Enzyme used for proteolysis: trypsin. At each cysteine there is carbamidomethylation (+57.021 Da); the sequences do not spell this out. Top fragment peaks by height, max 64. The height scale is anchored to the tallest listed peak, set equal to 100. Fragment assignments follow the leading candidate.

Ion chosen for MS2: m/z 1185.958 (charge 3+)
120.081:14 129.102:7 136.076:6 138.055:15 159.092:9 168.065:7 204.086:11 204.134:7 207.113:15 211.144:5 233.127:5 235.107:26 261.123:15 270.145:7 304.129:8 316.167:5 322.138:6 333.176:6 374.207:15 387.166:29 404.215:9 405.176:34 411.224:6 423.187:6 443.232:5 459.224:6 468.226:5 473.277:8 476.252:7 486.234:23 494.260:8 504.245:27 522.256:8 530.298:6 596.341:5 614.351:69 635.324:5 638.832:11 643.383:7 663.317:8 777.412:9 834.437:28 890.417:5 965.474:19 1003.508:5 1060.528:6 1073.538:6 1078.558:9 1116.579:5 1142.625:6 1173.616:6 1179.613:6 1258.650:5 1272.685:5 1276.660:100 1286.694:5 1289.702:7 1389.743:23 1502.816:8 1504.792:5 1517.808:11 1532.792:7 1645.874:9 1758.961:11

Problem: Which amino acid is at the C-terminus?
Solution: That is lysine (K).

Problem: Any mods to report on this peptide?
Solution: No, none to report.

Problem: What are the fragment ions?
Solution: 204.134 is y2, 333.176 is y3, 404.215 is y4, 614.351 is y6, 777.412 is y7, 834.437 is y8, 965.474 is y9, 1078.558 is y10, 1179.613 is y11, 1276.660 is y12, 638.832 is y12^2, 1389.743 is y13, 1502.816 is y14, 1517.808 is y27^2, 235.107 is b2, 322.138 is b3, 423.187 is b4, 522.256 is b5, 129.102 is y1-H2O, 596.341 is y6-H2O, 1258.650 is y12-H2O, 304.129 is b3-H2O, 405.176 is b4-H2O, 504.245 is b5-H2O, 207.113 is a2, 494.260 is a5, 211.144 is int IP, 233.127 is int PY-CO, 261.123 is int PY, 374.207 is int PYI, 411.224 is int PLAE, 443.232 is int PTLM, 473.277 is int VPYI, 530.298 is int PYIVG, 643.383 is int PYIVGI, 663.317 is int PTLMGY, 120.081 is immonium F, 136.076 is immonium Y, 159.092 is immonium W

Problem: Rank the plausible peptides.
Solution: SFSTVPYIVGINKQEFGWIIPTLMGYPLAEGK
Posterior probability: 99%

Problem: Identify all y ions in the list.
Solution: y2, y3, y4, y6, y7, y8, y9, y10, y11, y12, y13, y14 and y27.

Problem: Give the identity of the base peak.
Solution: The signal at m/z 1276.660 is annotated y12: the last 12 residues (PTLMGYPLAEGK), charge 1+.